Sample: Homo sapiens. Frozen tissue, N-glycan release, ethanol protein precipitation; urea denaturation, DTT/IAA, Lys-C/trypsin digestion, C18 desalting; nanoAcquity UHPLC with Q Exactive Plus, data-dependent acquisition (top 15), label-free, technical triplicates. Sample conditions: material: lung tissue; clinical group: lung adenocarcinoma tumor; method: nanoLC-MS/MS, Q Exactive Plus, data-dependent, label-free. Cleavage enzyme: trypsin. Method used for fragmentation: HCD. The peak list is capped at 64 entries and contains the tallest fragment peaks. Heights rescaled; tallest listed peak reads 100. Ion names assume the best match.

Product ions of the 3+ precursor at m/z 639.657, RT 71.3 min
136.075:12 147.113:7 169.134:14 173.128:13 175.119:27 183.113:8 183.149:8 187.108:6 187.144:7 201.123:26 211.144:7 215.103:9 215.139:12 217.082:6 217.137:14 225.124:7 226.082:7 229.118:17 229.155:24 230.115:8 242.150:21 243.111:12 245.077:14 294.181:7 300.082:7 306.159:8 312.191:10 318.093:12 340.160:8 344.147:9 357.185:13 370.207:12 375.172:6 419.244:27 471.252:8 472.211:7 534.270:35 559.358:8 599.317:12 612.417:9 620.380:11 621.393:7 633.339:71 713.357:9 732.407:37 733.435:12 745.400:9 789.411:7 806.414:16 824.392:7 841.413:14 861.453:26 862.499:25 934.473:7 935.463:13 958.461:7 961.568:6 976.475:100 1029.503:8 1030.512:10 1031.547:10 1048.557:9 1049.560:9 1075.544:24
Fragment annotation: y1 (175.119), y2 (306.159), y3 (419.244), y4 (534.270), y5 (633.339), y6 (732.407), y7 (861.453), y8 (976.475), y9 (1075.544), b2 (242.150), b3 (370.207), b4 (471.252), b5 (599.317), b6 (713.357), b7 (841.413), y8-H2O (958.461), b2-NH3 (225.124), b7-NH3 (824.392), int VD-CO (187.108), int EV-CO (201.123), int VD (215.103), int DE-CO (217.082), int EV (229.118), int QT (230.115), int QN (243.111), int DE (245.077), int VDE (344.147), int QTQN (472.211)
Match: LQQTQNQVDEVVDIMR selected as M+1
Posterior probability: 0.90
Also possible: nothing close
PTMs: none
Elemental formula: C79H134N24O29S
Monoisotopic mass: 1914.9469 Da
Matched intensity: 60%
Cleavages seen: 14 of 15
Taxon: Homo sapiens
Neutral mass: 1915.949 Da (M+1 peak)
Order taken from the database: L1-Q2